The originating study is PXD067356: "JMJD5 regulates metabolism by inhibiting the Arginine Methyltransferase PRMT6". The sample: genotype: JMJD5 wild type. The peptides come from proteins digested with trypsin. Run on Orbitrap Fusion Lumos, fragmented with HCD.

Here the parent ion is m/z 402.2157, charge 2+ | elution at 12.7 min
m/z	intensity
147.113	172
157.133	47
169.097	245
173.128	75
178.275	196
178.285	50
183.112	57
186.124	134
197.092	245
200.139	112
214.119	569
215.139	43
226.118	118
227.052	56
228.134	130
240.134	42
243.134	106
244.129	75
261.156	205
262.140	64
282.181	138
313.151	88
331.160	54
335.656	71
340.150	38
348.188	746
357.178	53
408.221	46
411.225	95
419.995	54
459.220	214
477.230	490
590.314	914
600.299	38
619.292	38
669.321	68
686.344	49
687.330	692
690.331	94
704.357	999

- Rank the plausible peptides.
  VNLESNK
Confidence in the match: 99%

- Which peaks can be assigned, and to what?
  y1 147.11
a2 186.12
b2-NH3 197.09
NL-CO internal 200.14
b2 214.12
LE-CO internal 215.14
NL internal 228.13
LE internal 243.13
y2-NH3 244.13
y2 261.16
y3-NH3 331.16
y3 348.19
NLE internal 357.18
y4-H2O 459.22
y4 477.23
y5 590.31
y6-H2O 686.34
y6-NH3 687.33
y6 704.36

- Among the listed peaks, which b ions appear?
  b2.

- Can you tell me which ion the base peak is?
  The ion y6 gives the peak at m/z 704.357; it corresponds to the last 6 residues (NLESNK), charge 1+.